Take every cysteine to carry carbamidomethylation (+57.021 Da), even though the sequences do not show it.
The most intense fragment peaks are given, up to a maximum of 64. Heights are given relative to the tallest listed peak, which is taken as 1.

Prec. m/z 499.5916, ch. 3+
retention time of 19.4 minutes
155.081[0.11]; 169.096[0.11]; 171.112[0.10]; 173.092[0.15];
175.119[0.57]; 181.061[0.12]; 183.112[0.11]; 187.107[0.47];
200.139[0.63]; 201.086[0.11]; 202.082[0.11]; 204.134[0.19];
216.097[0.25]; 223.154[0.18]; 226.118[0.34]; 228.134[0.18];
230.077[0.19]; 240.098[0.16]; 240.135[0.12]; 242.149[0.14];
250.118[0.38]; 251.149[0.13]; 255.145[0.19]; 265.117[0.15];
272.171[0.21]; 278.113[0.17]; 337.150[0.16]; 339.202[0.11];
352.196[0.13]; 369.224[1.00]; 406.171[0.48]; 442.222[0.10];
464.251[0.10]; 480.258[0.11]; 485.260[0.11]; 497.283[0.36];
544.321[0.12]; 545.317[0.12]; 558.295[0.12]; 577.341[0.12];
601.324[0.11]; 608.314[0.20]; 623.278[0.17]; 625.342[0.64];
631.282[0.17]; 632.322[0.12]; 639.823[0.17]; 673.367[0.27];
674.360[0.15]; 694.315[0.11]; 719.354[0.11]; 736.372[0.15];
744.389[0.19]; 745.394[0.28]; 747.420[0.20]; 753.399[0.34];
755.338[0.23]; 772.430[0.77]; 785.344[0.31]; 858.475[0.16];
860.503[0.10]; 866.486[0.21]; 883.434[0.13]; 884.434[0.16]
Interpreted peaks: [(175.119, "y1 +R"), (272.171, "y2 +P"), (369.224, "y3 +P"), (497.283, "y4 +Q"), (625.342, "y5 +Q"), (753.399, "y6 +Q"), (866.486, "y7 +L"), (278.113, "b2 +NY"), (406.171, "b3 +Q"), (631.282, "b5 +PQ"), (255.145, "y2-NH3"), (352.196, "y3-NH3"), (480.258, "y4-NH3"), (608.314, "y5-NH3"), (736.372, "y6-NH3"), (250.118, "a2"), (339.202, "PQL internal")]
Candidate peptides:
1. NYQPQLQQQPPR, 99%
Chemical formula: C65H101N21O20
Calculated monoisotopic mass: 1495.7532 Da
Bond coverage: 9 of 11
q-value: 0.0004
Observed mass: 1495.753 Da
Order not fixed by the main ion series: N1-Y2, P4-Q5

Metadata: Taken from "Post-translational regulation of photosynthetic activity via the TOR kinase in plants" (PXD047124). The material is from Nicotiana benthamiana. Experimental condition: material: leaf; treatment: AZD-8055 (TOR inhibitor); dose: 10 µM. The protease used was trypsin. The mass spectrometer used was Q Exactive, with HCD as the fragmentation method.